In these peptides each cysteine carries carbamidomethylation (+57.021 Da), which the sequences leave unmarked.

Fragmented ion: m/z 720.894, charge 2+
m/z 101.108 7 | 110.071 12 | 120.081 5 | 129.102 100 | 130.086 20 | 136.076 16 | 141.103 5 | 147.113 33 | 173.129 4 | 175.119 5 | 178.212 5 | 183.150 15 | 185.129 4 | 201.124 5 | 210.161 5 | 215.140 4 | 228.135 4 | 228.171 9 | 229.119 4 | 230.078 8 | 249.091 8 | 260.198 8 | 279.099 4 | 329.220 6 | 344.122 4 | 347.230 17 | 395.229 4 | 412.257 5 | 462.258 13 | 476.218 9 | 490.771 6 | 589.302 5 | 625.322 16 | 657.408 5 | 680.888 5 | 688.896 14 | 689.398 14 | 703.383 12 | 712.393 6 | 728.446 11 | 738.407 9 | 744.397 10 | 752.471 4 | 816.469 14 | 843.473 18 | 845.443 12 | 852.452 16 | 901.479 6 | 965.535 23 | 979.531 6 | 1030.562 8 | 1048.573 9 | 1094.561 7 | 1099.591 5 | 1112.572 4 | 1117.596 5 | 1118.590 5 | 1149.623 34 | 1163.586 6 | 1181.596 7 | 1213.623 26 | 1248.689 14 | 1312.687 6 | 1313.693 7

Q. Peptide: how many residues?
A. It contains 12 residues.

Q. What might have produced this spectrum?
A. KVTM[+15.9949]LNLYDSIK
Reliability: high

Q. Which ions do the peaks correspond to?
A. 147.113 [y1 +K], 260.198 [y2 +I], 347.230 [y3 +S], 462.258 [y4 +D], 625.322 [y5 +Y], 738.407 [y6 +L], 852.452 [y7 +N], 965.535 [y8 +L], 1112.572 [y9 +M[+15.9949]], 1213.623 [y10 +T], 1312.687 [y11 +V], 228.171 [b2 +KV], 329.220 [b3 +T], 703.383 [b6 +M[+15.9949]LN], 816.469 [b7 +L], 979.531 [b8 +Y], 1094.561 [b9 +D], 1181.596 [b10 +S], 129.102 [y1-H2O], 130.086 [y1-NH3], 1048.573 [y9-CH4SO], 1149.623 [y10-CH4SO], 1248.689 [y11-CH4SO], 210.161 [b2-H2O], 412.257 [b4-CH4SO], 752.471 [b7-CH4SO], 1030.562 [b9-CH4SO], 1117.596 [b10-CH4SO], 1163.586 [b10-H2O], 101.108 [a1], 688.896 [precursor-CH4SO(2+)], 173.129 [internal VT-CO], 201.124 [internal VT], 228.135 [internal LN], 249.091 [internal TM[+15.9949]], 279.099 [internal YD], 476.218 [internal TM[+15.9949]LN], 136.076 [imm(Y)], 689.398 [precursor-CH4SO(2+) isotope], 1118.590 [b10-CH4SO isotope], 1313.693 [y11 isotope]

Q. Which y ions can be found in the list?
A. y1, y2, y3, y4, y5, y6, y7, y8, y9, y10 and y11.